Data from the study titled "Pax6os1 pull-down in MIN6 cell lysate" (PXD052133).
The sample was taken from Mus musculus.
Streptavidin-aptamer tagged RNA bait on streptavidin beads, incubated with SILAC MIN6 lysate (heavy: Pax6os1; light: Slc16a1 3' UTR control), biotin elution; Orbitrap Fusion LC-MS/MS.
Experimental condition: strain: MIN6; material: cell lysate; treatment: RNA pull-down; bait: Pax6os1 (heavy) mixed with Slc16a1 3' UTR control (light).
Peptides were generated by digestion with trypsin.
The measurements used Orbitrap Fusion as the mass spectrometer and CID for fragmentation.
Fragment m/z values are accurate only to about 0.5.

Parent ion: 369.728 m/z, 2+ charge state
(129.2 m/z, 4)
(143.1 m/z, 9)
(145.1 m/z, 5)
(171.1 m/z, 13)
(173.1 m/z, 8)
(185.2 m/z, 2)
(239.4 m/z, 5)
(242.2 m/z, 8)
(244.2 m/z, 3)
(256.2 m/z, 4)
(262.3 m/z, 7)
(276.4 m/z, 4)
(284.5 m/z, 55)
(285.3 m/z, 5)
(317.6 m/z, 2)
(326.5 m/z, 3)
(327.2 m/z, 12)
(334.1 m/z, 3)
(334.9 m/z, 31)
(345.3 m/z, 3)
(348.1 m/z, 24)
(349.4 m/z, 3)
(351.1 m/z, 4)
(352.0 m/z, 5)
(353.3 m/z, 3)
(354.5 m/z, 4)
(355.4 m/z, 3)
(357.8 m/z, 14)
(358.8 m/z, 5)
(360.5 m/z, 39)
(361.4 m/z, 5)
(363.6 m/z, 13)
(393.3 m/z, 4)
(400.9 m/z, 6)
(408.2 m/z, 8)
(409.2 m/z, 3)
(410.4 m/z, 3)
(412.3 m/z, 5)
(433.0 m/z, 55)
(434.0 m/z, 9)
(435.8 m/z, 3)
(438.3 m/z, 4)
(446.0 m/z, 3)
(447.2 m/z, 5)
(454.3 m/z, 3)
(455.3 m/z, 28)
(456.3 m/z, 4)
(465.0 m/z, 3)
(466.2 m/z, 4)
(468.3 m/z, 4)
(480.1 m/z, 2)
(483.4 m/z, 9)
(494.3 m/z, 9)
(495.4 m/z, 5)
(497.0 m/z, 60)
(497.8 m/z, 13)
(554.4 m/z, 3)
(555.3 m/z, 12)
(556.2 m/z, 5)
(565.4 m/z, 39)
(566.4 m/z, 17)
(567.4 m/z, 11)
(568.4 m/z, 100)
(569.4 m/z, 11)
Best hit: AVLQAAR(+10)
How sure: very high
Modified residues: a heavy SILAC label on R7
Elemental formula: C25[13C]6H57N7[15N]4O9
Calculated mass: 737.4423 Da
Explained intensity: 39%
Bond coverage: 5 of 6
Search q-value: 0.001
Observed mass: 737.441 Da
Order not shown by the fragments: A1-V2
Identified fragments:
(129.2 m/z, 4) "unassigned"
(143.1 m/z, 9) "a2"
(145.1 m/z, 5) "unassigned"
(171.1 m/z, 13) "b2"
(173.1 m/z, 8) "unassigned"
(185.2 m/z, 2) "y1"
(239.4 m/z, 5) "unassigned"
(242.2 m/z, 8) "unassigned"
(244.2 m/z, 3) "unassigned"
(256.2 m/z, 4) "unassigned"
(262.3 m/z, 7) "unassigned"
(276.4 m/z, 4) "unassigned"
(284.5 m/z, 55) "y5^2+"
(285.3 m/z, 5) "unassigned"
(317.6 m/z, 2) "unassigned"
(326.5 m/z, 3) "unassigned"
(327.2 m/z, 12) "y3"
(334.1 m/z, 3) "unassigned"
(334.9 m/z, 31) "unassigned"
(345.3 m/z, 3) "unassigned"
(348.1 m/z, 24) "unassigned"
(349.4 m/z, 3) "unassigned"
(351.1 m/z, 4) "unassigned"
(352.0 m/z, 5) "unassigned"
(353.3 m/z, 3) "unassigned"
(354.5 m/z, 4) "unassigned"
(355.4 m/z, 3) "unassigned"
(357.8 m/z, 14) "unassigned"
(358.8 m/z, 5) "unassigned"
(360.5 m/z, 39) "prec-18^2+"
(361.4 m/z, 5) "unassigned"
(363.6 m/z, 13) "unassigned"
(393.3 m/z, 4) "unassigned"
(400.9 m/z, 6) "unassigned"
(408.2 m/z, 8) "unassigned"
(409.2 m/z, 3) "unassigned"
(410.4 m/z, 3) "unassigned"
(412.3 m/z, 5) "b4"
(433.0 m/z, 55) "unassigned"
(434.0 m/z, 9) "unassigned"
(435.8 m/z, 3) "unassigned"
(438.3 m/z, 4) "y4-17"
(446.0 m/z, 3) "unassigned"
(447.2 m/z, 5) "unassigned"
(454.3 m/z, 3) "unassigned"
(455.3 m/z, 28) "y4"
(456.3 m/z, 4) "y4 isotope"
(465.0 m/z, 3) "unassigned"
(466.2 m/z, 4) "unassigned"
(468.3 m/z, 4) "unassigned"
(480.1 m/z, 2) "unassigned"
(483.4 m/z, 9) "b5"
(494.3 m/z, 9) "unassigned"
(495.4 m/z, 5) "unassigned"
(497.0 m/z, 60) "unassigned"
(497.8 m/z, 13) "unassigned"
(554.4 m/z, 3) "b6"
(555.3 m/z, 12) "unassigned"
(556.2 m/z, 5) "unassigned"
(565.4 m/z, 39) "unassigned"
(566.4 m/z, 17) "unassigned"
(567.4 m/z, 11) "unassigned"
(568.4 m/z, 100) "y5"
(569.4 m/z, 11) "y5 isotope"